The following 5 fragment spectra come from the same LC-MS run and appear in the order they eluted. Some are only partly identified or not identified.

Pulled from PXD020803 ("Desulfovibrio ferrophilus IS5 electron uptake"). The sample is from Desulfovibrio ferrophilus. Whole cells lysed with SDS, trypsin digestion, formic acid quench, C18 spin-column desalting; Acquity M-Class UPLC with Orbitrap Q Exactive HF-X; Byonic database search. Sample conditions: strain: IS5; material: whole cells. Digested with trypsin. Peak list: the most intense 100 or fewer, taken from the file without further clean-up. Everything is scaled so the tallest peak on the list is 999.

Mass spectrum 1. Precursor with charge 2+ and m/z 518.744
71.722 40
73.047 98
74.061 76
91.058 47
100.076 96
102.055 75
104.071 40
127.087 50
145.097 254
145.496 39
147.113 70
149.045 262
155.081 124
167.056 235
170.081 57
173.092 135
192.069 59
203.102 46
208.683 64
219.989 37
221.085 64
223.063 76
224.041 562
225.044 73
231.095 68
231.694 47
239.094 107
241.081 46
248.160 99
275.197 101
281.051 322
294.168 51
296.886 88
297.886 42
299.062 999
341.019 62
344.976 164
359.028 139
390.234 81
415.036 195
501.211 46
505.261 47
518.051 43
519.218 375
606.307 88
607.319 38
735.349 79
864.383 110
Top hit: ATEETDAATK (high, 99%)
Peak labels: [(74.061, "imm. T"), (102.055, "imm. E"), (145.097, "a2"), (147.113, "y1"), (155.081, "b2-H2O"), (173.092, "b2"), (248.160, "y2"), (390.234, "y4"), (505.261, "y5"), (606.307, "y6"), (735.349, "y7"), (864.383, "y8")]

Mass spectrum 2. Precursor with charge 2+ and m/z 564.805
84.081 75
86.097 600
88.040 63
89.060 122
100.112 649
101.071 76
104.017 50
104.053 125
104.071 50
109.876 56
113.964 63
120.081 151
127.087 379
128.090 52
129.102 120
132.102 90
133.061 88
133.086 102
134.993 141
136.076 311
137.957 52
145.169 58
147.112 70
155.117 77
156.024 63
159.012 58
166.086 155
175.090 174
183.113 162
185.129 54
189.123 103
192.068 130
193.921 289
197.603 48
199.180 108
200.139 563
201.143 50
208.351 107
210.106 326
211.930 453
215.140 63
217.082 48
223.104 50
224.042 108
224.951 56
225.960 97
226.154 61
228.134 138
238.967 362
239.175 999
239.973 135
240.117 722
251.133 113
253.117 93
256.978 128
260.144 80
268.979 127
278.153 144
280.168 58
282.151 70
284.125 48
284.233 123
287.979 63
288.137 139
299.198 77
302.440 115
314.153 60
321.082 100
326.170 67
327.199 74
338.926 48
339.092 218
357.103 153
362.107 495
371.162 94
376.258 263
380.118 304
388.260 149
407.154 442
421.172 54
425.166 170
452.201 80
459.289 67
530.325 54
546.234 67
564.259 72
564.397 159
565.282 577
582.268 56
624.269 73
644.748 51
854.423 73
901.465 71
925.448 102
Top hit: NLDGAQAKAAGL (very low, 35%)
Peak labels: [(84.081, "imm. K-NH3"), (86.097, "imm. L/I"), (88.040, "imm. D"), (101.071, "imm. Q"), (132.102, "y1"), (189.123, "y2"), (200.139, "a2"), (201.143, "a2 isotope"), (228.134, "b2"), (459.289, "y5"), (530.325, "y6"), (901.465, "y10")]

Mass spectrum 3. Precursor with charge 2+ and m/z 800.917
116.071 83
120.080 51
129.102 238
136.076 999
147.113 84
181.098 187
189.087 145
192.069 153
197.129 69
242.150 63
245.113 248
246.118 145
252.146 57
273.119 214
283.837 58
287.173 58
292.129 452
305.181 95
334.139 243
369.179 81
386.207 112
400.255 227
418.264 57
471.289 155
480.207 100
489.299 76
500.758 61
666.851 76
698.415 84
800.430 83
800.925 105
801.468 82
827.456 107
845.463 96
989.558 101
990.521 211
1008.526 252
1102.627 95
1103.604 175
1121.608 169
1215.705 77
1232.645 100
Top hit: STYQLYENLALSAK (high, 99%)
Peak labels: [(129.102, "y1-H2O"), (136.076, "imm. Y"), (147.113, "y1"), (189.087, "b2"), (242.150, "internal-QL"), (287.173, "y3-H2O"), (292.129, "internal-YQ"), (305.181, "y3"), (334.139, "b3-H2O"), (400.255, "y4-H2O"), (418.264, "y4"), (471.289, "y5-H2O"), (480.207, "b4"), (489.299, "y5"), (698.415, "y7-H2O"), (827.456, "y8-H2O"), (845.463, "y8"), (990.521, "y9-H2O"), (1008.526, "y9"), (1103.604, "y10-H2O"), (1121.608, "y10"), (1232.645, "y11-NH3")]

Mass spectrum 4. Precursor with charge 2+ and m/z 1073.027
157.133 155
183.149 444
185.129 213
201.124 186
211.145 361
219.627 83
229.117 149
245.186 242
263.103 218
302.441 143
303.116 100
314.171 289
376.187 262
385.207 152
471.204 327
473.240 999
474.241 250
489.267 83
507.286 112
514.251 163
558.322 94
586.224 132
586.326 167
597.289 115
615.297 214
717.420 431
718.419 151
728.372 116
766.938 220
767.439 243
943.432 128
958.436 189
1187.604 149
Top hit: ALEAETLDDPAC[+71.0371]QPIFDLL (fairly high, 90%)
Peak labels: [(157.133, "a2"), (185.129, "b2"), (245.186, "y2"), (314.171, "b3"), (376.187, "internal-IFD"), (385.207, "b4"), (471.204, "internal-PAC[+71.0371]Q"), (473.240, "internal-PIFD"), (474.241, "internal-PIFD isotope"), (489.267, "y4-H2O"), (507.286, "y4"), (514.251, "b5"), (586.326, "internal-PIFDL"), (597.289, "b6-H2O"), (615.297, "b6"), (717.420, "y6"), (718.419, "y6 isotope"), (958.436, "b9"), (1187.604, "y10")]

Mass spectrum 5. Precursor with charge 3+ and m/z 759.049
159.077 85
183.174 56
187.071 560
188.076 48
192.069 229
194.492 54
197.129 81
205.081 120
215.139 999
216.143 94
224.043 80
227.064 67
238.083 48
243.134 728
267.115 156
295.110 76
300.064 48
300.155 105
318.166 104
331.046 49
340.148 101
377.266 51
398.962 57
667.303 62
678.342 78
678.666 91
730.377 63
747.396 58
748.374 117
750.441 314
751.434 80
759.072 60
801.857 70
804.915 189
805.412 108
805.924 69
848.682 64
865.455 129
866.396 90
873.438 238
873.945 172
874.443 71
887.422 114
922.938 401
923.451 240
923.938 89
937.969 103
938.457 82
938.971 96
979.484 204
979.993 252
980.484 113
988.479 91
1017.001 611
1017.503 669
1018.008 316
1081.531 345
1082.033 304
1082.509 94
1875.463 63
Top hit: IEGTEHLVMREDDILAIIEG, carrying a sodium ion in place of a proton (+21.982 Da) at an undetermined site (fairly high, 90%)
Peak labels: [(159.077, "internal-GT"), (187.071, "y2-H2O"), (188.076, "y2-H2O isotope"), (205.081, "y2"), (215.139, "a2"), (216.143, "a2 isotope"), (243.134, "b2"), (300.155, "b3"), (318.166, "y3"), (667.303, "b6"), (748.374, "y13++"), (804.915, "y14++"), (805.412, "y14++ isotope"), (865.455, "y8"), (873.438, "y15++"), (873.945, "y15++ isotope"), (874.443, "y15++ 2nd isotope"), (887.422, "b15++"), (922.938, "b16++"), (937.969, "y16++"), (979.484, "b17++"), (979.993, "b17++ isotope"), (988.479, "y17++"), (1017.001, "y18++"), (1017.503, "y18++ isotope"), (1018.008, "y18++ 2nd isotope"), (1081.531, "y19++"), (1082.033, "y19++ isotope")]